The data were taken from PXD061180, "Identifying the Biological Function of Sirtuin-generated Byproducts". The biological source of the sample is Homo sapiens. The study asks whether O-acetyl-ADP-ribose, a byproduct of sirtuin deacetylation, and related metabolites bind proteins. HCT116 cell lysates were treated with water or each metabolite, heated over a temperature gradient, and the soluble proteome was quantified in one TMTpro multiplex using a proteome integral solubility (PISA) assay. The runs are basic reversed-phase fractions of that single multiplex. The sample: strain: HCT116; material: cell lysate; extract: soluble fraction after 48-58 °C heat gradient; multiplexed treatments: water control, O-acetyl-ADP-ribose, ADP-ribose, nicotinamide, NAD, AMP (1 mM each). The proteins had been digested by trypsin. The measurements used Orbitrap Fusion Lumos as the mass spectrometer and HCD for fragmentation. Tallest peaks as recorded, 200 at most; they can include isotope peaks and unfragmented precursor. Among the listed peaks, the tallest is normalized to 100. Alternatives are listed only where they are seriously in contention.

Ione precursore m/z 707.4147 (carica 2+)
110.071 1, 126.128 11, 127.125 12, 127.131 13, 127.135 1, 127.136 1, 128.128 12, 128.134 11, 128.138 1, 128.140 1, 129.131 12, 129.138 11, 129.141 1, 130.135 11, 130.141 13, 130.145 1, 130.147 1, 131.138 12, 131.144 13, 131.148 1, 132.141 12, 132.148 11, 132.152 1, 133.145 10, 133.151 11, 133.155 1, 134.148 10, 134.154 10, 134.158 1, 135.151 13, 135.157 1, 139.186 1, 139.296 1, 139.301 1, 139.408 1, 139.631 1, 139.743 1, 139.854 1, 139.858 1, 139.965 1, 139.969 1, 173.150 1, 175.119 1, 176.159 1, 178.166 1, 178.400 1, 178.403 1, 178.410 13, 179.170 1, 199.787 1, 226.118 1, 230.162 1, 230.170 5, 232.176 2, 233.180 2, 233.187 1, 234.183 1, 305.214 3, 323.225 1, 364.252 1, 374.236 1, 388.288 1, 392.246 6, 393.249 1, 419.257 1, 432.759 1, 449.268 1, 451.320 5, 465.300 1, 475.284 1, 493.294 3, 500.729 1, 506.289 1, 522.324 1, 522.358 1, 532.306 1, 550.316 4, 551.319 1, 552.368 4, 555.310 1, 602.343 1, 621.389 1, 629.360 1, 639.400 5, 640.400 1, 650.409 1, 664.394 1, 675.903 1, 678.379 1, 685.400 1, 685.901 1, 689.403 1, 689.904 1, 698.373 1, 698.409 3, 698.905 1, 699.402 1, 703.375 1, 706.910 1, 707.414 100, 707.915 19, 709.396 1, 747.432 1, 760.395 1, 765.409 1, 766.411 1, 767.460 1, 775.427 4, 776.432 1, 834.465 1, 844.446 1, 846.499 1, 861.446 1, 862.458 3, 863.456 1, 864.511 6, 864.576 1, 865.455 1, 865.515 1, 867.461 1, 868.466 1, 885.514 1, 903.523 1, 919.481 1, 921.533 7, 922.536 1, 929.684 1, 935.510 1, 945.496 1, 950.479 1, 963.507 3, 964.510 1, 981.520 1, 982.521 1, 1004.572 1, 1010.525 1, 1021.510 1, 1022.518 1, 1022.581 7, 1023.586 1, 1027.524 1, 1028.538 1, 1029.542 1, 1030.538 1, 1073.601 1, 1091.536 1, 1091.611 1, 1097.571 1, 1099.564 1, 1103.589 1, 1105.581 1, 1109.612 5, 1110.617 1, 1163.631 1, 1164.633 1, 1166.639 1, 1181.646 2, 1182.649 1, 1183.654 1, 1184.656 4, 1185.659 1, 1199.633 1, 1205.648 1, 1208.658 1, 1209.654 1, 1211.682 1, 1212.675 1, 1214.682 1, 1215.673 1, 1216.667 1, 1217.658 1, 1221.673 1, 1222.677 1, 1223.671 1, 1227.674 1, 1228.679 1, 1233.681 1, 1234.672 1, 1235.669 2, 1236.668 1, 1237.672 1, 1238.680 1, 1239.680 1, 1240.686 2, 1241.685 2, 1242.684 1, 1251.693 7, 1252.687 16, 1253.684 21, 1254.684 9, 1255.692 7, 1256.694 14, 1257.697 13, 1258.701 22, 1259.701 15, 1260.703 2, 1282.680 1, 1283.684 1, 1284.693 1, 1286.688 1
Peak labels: 451.320 is y1 +K(+304.21), 552.368 is y2 +T, 639.400 is y3 +S, 767.460 is y4 +Q, 864.511 is y5 +P, 432.759 is y5 2+, 921.533 is y6 +G, 1022.581 is y7 +T, 392.246 is b1 +(+304.21)-S, 493.294 is b2 +T, 550.316 is b3 +G, 775.427 is b5 +PQ, 862.458 is b6 +S, 963.507 is b7 +T, 621.389 is y3-H2O, 846.499 is y5-H2O, 903.523 is y6-H2O, 1004.572 is y7-H2O, 475.284 is b2-H2O, 532.306 is b3-H2O, 629.360 is b4-H2O, 844.446 is b6-H2O, 945.496 is b7-H2O, 364.252 is a1, 465.300 is a2, 522.324 is a3, 747.432 is a5, 834.465 is a6, 935.510 is a7, 698.409 is parent-H2O 2+, 707.414 is parent 2+, 305.214 is tag ion, 126.128 is tag reporter, 127.125 is tag reporter, 127.131 is tag reporter, 127.135 is tag reporter, 127.136 is tag reporter, 128.128 is tag reporter, 128.134 is tag reporter, 128.138 is tag reporter, 128.140 is tag reporter, 129.131 is tag reporter, 129.138 is tag reporter, 129.141 is tag reporter, 130.135 is tag reporter, 130.141 is tag reporter, 130.145 is tag reporter, 130.147 is tag reporter, 131.138 is tag reporter, 131.144 is tag reporter, 131.148 is tag reporter, 132.141 is tag reporter, 132.148 is tag reporter, 132.152 is tag reporter, 133.145 is tag reporter, 133.151 is tag reporter, 133.155 is tag reporter, 134.148 is tag reporter, 134.154 is tag reporter, 134.158 is tag reporter, 135.151 is tag reporter, 135.157 is tag reporter, 393.249 is b1 M+1, 551.319 is b3 M+1, 640.400 is y3 M+1, 698.905 is parent-H2O 2+ M+1, 699.402 is parent-H2O 2+ M+2, 707.915 is parent 2+ M+1, 776.432 is b5 M+1, 863.456 is b6 M+1, 865.515 is y5 M+1, 922.536 is y6 M+1, 964.510 is b7 M+1, 1023.586 is y7 M+1
Best match: (+304.21)-STGPQSTK(+304.21)
P(correct): 99%
Mods: a TMTpro tag on the N-terminus and a TMTpro tag on K8; Formula: C48[13C]14H106N12[15N]4O20; Backbone bonds with an ion: 7 of 7; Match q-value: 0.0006; Protein match: Protein arginine N-methyltransferase 3 (PRMT3, O60678); Taxon: Homo sapiens; Observed mass: 1412.815 Da; Specificity: one end was not made by the enzyme; Order taken from the database: none